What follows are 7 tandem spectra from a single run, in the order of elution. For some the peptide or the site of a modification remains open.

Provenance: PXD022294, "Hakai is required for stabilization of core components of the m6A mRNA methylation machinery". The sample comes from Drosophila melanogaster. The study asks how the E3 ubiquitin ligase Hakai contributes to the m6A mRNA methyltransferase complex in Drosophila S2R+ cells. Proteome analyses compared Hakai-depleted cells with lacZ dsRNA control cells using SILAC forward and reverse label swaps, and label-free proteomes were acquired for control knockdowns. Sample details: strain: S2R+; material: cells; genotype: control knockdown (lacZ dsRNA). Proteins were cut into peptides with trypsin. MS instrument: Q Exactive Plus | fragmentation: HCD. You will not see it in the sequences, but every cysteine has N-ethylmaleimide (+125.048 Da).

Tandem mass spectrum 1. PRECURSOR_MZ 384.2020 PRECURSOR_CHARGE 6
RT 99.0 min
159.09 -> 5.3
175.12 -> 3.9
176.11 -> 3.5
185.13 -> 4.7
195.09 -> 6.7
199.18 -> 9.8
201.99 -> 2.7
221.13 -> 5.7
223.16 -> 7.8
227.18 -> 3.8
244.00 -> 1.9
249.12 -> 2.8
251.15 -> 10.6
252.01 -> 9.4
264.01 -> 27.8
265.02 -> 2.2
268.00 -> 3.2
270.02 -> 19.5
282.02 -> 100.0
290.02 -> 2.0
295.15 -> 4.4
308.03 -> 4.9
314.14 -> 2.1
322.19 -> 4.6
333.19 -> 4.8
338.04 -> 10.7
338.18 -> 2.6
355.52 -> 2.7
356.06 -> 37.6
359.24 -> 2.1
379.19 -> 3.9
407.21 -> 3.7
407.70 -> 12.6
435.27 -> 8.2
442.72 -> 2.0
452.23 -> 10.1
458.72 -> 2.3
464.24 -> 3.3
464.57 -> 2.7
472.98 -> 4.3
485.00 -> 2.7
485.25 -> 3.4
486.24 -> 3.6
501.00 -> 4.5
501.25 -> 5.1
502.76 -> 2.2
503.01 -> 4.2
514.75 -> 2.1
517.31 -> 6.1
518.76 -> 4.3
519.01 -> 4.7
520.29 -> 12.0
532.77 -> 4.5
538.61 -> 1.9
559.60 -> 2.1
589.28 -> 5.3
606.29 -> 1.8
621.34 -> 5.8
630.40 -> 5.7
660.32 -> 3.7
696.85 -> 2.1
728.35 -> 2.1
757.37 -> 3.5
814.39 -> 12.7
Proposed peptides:
#1 LLALGHHTPFM[Oxidation]HIGPAHNYR selected as M+2, probability 0.99
Bond coverage: 12 of 19
What each peak is: 814.39 (y7), 407.70 (y7^2+), 452.23 (y3), 199.18 (a2), 589.28 (y4), 532.77 (y9^2+), 295.15 (y4^2+), 379.19 (y6^2+), 175.12 (y1), 227.18 (b2), 660.32 (y5), 757.37 (y6), 464.24 (y8^2+), 355.52 (y9^3+), 338.18 (y2), 728.35 (y12^2+), 606.29 (y10^2+)

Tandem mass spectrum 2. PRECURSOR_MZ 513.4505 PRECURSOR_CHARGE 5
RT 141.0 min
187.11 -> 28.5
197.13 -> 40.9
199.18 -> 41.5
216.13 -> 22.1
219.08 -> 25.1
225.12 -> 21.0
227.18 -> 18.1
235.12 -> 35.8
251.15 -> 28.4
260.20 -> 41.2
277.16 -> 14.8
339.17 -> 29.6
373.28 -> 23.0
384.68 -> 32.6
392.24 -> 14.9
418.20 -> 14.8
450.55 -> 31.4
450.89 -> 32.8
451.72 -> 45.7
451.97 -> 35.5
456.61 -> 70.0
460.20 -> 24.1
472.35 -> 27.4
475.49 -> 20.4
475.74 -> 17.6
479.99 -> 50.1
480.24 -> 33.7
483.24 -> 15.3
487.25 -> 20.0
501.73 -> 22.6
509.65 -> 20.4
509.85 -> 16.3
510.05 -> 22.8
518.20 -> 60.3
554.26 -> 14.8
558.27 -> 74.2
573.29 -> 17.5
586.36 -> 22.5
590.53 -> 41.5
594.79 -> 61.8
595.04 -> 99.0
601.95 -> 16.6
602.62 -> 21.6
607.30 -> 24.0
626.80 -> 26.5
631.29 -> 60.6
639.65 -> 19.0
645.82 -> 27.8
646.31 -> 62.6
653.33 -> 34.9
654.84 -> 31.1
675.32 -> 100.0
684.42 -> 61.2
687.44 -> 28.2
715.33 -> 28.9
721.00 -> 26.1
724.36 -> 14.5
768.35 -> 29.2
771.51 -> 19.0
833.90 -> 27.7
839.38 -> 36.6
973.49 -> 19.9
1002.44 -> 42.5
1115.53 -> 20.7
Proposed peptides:
#1 SVSKEDIHSMVPHLYAHICDR selected as M+1, probability 0.99
Bond coverage: 13 of 20
What each peak is: 675.32 (y10^2+), 558.27 (y8^2+), 646.31 (b6), 631.29 (y4), 518.20 (y3), 1002.44 (y7), 197.13 (internal-VP), 839.38 (y6), 235.12 (internal-PH), 450.89 (y10^3+ M+1), 384.68 (y5^2+), 450.55 (y10^3+), 768.35 (y5), 187.11 (b2), 251.15 (internal-IH), 833.90 (y13^2+), 626.80 (y9^2+), 721.00 (y17^3+), 219.08 (internal-SM), 460.20 (internal-SKED), 607.30 (b11^2+), 510.05 (precursor-17^5+ M+1), 501.73 (y7^2+), 216.13 (internal-SK), 1115.53 (y8), 509.65 (precursor-18^5+), 639.65 (y15^3+), 601.95 (y14^3+), 509.85 (precursor-17^5+), 483.24 (b13^3+), 277.16 (internal-LY), 418.20 (y9^3+), 724.36 (b13^2+)

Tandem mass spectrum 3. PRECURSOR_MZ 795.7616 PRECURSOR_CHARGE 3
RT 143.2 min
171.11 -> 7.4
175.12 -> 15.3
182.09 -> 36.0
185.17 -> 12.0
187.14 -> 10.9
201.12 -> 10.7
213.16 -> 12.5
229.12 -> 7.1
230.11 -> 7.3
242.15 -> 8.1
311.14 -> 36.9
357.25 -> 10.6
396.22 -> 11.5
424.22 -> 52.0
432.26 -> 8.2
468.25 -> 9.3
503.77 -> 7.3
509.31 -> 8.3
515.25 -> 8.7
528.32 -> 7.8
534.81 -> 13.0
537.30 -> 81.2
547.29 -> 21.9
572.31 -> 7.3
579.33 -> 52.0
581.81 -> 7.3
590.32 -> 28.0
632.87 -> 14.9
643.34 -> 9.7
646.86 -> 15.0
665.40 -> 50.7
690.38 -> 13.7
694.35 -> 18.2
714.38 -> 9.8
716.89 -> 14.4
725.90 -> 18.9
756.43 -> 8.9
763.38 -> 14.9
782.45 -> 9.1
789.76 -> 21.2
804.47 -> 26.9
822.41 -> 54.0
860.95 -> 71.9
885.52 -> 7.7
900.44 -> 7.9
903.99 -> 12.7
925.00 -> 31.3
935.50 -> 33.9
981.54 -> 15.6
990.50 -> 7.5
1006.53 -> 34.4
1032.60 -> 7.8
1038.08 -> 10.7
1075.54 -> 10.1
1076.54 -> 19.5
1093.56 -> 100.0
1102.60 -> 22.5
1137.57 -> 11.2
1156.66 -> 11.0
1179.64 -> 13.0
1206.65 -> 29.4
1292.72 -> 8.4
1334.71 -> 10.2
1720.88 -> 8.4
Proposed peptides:
#1 QAE[Dehydrated]LLKPTSTQISAIQDFREK, probability 0.60
What each peak is: 1093.56 (y9), 537.30 (b5), 860.95 (y15^2+), 822.41 (y6), 579.33 (y4), 424.22 (b4), 665.40 (b6), 311.14 (b3), 182.09 (b2-18), 1006.53 (y8), 935.50 (y7), 925.00 (y16^2+), 1206.65 (y10), 590.32 (b11^2+), 547.29 (y9^2+), 789.76 (precursor-18^3+), 1076.54 (y9-17), 725.90 (b14^2+), 694.35 (y5), 981.54 (y17^2+), 646.86 (b12^2+), 716.89 (b14-18^2+), 690.38 (b13^2+), 1179.64 (b11), 903.99 (b17^2+), 396.22 (a4), 201.12 (internal-IS), 1038.08 (y18^2+), 1334.71 (y11), 1075.54 (y9-18), 468.25 (y7^2+), 782.45 (b15^2+), 515.25 (internal-PTSTQ), 1720.88 (y15), 1292.72 (b12), 509.31 (a5), 432.26 (y3), 242.15 (internal-QI), 503.77 (y8^2+), 230.11 (internal-TQ), 581.81 (b11-17^2+)

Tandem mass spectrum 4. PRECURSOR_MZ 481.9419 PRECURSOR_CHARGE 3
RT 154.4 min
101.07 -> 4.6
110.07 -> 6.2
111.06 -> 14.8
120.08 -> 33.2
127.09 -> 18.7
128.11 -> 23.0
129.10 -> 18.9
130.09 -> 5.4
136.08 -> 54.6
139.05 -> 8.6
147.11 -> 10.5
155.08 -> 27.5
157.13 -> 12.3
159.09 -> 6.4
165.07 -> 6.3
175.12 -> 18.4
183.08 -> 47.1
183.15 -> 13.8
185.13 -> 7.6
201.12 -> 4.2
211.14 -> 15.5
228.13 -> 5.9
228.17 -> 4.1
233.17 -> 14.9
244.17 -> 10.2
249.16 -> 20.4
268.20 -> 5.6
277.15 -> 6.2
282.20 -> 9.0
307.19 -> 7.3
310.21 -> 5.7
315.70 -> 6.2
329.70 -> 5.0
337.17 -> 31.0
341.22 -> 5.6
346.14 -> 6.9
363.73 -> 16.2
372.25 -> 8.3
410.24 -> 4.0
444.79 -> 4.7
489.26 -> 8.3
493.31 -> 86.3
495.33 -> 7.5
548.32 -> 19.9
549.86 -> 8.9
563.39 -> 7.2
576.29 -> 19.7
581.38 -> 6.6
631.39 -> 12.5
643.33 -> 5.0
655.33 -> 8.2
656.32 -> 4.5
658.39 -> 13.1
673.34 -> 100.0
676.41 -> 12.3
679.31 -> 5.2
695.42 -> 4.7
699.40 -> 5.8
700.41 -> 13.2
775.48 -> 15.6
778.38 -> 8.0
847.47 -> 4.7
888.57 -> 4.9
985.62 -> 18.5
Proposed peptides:
#1 [Delta:H(2)C(2)]-IKVQYLPSWQR, probability 0.80
What each peak is: 673.34 (y5), 136.08 (immonium Y), 337.17 (y5^2+), 576.29 (y4), 175.12 (y1), 658.39 (b5), 489.26 (y3), 655.33 (y5-18), 495.33 (b4), 159.09 (immonium W), 268.20 (b2), 329.70 (b5^2+), 101.07 (immonium Q), 656.32 (y5-17)

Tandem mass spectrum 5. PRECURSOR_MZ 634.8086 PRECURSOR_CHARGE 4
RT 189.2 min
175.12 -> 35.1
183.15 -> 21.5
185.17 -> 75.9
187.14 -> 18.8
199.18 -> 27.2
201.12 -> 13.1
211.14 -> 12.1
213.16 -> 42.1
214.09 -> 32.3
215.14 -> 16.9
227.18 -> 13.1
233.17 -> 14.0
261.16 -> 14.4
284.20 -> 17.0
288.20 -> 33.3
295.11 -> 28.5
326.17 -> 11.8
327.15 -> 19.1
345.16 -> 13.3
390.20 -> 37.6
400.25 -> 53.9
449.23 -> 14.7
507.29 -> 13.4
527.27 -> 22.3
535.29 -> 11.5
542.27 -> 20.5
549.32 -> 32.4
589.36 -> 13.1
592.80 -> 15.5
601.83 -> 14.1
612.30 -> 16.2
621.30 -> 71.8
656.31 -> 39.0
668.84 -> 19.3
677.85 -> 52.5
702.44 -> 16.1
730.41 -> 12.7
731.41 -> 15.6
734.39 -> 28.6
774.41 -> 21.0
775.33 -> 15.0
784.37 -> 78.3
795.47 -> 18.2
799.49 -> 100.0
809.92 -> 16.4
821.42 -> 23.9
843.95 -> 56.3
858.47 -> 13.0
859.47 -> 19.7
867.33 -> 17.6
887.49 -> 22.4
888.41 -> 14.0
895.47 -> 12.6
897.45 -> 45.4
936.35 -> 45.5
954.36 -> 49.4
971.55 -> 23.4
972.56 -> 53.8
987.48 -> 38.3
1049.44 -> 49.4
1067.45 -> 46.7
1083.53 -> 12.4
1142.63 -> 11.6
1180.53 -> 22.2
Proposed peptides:
#1 TLCHGDDSIILGTWLQETNHR selected as M+2, probability 0.99
Bond coverage: 13 of 20
What each peak is: 784.37 (y6), 621.30 (y10^2+), 677.85 (y11^2+), 954.36 (b8), 1049.44 (b9-18), 1067.45 (b9), 936.35 (b8-18), 897.45 (y7), 656.31 (y5), 175.12 (y1), 734.39 (y12^2+), 199.18 (internal-II-28), 527.27 (y4), 1180.53 (b10), 542.27 (y8^2+), 668.84 (y11-18^2+), 327.15 (internal-GTW-18), 187.14 (a2), 867.33 (b7), 284.20 (internal-ILG), 215.14 (b2), 612.30 (y10-18^2+), 592.80 (y9^2+), 449.23 (y7^2+), 345.16 (internal-GTW), 227.18 (internal-II), 201.12 (internal-SI), 1083.53 (y8)

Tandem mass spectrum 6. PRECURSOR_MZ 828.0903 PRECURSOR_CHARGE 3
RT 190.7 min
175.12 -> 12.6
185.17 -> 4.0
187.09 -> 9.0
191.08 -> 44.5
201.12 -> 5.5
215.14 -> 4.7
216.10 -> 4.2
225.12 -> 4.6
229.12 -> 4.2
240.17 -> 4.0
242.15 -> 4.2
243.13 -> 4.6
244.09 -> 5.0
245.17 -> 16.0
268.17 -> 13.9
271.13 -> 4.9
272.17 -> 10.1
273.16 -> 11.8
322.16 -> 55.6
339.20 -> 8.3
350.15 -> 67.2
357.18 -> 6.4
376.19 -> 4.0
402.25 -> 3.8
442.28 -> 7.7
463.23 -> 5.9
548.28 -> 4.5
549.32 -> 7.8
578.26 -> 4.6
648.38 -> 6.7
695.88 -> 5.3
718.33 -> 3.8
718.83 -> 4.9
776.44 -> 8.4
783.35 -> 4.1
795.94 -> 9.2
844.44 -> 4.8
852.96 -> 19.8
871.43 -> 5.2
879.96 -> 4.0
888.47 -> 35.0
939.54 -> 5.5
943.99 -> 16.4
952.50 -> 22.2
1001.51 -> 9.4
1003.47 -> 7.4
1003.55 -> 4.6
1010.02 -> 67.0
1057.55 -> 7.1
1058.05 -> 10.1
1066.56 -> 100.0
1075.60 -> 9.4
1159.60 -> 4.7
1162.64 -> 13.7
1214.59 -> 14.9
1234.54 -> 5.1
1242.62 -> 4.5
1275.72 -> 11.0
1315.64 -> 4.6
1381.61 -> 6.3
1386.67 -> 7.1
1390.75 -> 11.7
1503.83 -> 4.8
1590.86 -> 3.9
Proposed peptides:
#1 YWLDQANSLDLSGNKQVFNLR selected as M+1, probability 0.99
Bond coverage: 17 of 20 | Source protein: E3 SUMO-protein ligase RanBP2 (Nup358, A0A0B4K7J2) | Residues: 119-139 | Species: Drosophila melanogaster
What each peak is: 1066.56 (y19^2+), 350.15 (b2), 1010.02 (y18^2+), 322.16 (a2), 888.47 (y16^2+), 952.50 (y17^2+), 852.96 (y15^2+), 943.99 (y17-17^2+), 1162.64 (y10), 175.12 (y1), 1390.75 (y12), 1275.72 (y11), 1058.05 (y19-17^2+), 1075.60 (y9), 1001.51 (y18-17^2+), 795.94 (y14^2+), 776.44 (y6), 549.32 (y4), 1057.55 (y19-18^2+), 648.38 (y5), 357.18 (internal-LDQ), 463.23 (b3), 201.12 (internal-SL), 695.88 (y12^2+), 244.09 (internal-DQ), 844.44 (y15-17^2+), 1503.83 (y13), 1159.60 (y20^2+), 578.26 (b4), 216.10 (internal-DQ-28), 229.12 (internal-LD), 879.96 (y16-17^2+), 1590.86 (y14), 402.25 (y3)

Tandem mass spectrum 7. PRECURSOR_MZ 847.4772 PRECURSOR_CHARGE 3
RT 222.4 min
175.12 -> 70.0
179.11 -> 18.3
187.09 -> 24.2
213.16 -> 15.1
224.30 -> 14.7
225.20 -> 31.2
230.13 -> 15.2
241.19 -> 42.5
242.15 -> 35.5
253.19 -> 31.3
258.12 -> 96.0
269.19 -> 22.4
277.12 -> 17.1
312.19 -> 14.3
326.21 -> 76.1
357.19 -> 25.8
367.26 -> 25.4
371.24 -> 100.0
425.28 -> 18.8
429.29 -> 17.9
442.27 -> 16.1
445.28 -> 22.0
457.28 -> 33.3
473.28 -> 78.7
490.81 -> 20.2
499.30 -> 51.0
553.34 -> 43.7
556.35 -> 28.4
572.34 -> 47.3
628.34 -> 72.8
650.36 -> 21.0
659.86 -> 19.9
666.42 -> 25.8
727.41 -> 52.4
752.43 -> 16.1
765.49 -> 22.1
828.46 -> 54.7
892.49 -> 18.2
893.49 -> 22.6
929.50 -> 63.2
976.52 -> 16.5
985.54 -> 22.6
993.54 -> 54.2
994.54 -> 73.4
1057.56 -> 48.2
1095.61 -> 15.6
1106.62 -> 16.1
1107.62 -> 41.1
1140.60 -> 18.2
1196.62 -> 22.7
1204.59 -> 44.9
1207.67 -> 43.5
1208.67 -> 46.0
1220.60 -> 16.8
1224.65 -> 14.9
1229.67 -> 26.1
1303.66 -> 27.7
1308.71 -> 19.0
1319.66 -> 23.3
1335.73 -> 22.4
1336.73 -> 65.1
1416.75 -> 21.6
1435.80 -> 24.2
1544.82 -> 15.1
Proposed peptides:
#1 [Acetyl]-IIGFVPTILQIVM[Oxidation]QTTVEQPVR, probability 0.85
Error: +0.5 ppm | Bond coverage: 16 of 21 | Source protein: GH01576p (msk, Q86NK4) | Residues: 34-55 | Species: Drosophila melanogaster
What each peak is: 371.24 (y3), 473.28 (b4), 326.21 (b3), 628.34 (y5), 175.12 (y1), 929.50 (y8), 828.46 (y7), 727.41 (y6), 499.30 (y4), 1057.56 (y9), 572.34 (b5), 1204.59 (y10), 553.34 (internal-PTILQ), 241.19 (a2), 242.15 (internal-LQ), 1303.66 (y11), 666.42 (internal-PTILQI), 269.19 (b2), 445.28 (a4), 1416.75 (y12), 425.28 (internal-PTIL), 1140.60 (y10-64), 976.52 (y17-17^2+), 752.43 (b7-18), 213.16 (internal-IV), 1544.82 (y13), 312.19 (internal-PTI)